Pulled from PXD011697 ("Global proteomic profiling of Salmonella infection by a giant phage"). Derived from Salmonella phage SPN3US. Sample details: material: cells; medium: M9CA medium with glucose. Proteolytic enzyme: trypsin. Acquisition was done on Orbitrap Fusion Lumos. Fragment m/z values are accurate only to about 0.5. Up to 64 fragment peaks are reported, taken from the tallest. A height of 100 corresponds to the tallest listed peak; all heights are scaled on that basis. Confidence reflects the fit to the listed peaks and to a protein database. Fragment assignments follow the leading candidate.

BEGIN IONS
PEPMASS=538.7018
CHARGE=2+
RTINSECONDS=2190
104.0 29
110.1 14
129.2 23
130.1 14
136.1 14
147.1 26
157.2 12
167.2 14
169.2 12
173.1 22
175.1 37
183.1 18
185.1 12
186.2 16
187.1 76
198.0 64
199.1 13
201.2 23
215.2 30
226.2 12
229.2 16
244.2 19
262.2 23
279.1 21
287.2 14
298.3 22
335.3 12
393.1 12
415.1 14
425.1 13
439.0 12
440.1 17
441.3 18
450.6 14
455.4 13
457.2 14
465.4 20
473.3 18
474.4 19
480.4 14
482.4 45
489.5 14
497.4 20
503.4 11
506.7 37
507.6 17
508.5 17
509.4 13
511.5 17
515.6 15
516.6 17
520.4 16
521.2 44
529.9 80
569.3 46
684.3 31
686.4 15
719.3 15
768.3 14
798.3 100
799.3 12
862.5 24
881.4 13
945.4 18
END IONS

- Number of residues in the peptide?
  8 amino acid residues.

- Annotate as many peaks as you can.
  175.1	y1 +R
569.3	y4 +SFC(cam)
684.3	y5 +D
798.3	y6 +N
945.4	y7 +M(ox)
473.3	y7^2+
279.1	b2 +MM(ox)
393.1	b3 +N
157.2	y1-H2O
529.9	p-H2O^2+
799.3	y6 iso1

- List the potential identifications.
  MM(ox)NDSFC(cam)R [85%] / M(ox)MNDSFC(cam)R [10%]
The peaks do not settle the modification site.

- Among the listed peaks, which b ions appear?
  b2 and b3.

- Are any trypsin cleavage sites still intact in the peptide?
  Count: 0.

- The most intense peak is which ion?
  That's y6 at m/z 798.3, in other words the last 6 residues (NDSFCR), charge 1+.

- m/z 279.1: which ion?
  The ion b2 gives the peak at m/z 279.1; it corresponds to the first 2 residues (MM), charge 1+.